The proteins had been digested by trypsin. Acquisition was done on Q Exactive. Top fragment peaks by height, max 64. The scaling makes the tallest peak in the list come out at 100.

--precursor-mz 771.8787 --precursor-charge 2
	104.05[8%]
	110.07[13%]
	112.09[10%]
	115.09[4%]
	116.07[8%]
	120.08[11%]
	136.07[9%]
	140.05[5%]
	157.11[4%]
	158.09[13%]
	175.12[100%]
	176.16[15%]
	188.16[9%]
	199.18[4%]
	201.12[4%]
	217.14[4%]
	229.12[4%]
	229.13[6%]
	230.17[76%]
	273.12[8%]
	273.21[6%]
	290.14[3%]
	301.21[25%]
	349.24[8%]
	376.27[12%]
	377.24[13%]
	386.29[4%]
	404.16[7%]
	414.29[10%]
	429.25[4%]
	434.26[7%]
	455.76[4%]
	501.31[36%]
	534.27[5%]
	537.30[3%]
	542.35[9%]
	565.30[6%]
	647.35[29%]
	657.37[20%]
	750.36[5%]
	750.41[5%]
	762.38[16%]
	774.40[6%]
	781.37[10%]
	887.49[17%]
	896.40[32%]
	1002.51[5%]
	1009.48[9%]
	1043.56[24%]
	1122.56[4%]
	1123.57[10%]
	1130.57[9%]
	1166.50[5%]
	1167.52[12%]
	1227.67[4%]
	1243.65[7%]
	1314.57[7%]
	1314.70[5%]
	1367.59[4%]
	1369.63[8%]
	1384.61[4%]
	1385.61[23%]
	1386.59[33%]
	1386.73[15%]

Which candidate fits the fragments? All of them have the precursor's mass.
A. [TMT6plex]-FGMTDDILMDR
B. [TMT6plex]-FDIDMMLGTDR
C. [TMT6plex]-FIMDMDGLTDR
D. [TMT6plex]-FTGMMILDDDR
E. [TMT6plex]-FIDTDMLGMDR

Candidate A, [TMT6plex]-FGMTDDILMDR. b and y ions matched to peaks: 13 for A, 4 for B, 4 for C, 4 for D and 5 for E.

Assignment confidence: 99%
Fragment ions: immonium M at 104.05 | immonium R-NH3 at 112.09 | immonium F at 120.08 | y1-H2O at 157.11 | y1-NH3 at 158.09 | y1 at 175.12 | cleaved tag at 230.17 | y2-NH3 at 273.12 | y2 at 290.14 | a1 at 349.24 | b1 at 377.24 | y3-NH3 at 404.16 | b2 at 434.26 | y4 at 534.27 | a3 at 537.30 | b3 at 565.30 | y5 at 647.35 | y6 at 762.38 | b5 at 781.37 | b6 at 896.40 | b7 at 1009.48 | b8 at 1122.56 | y10 at 1166.50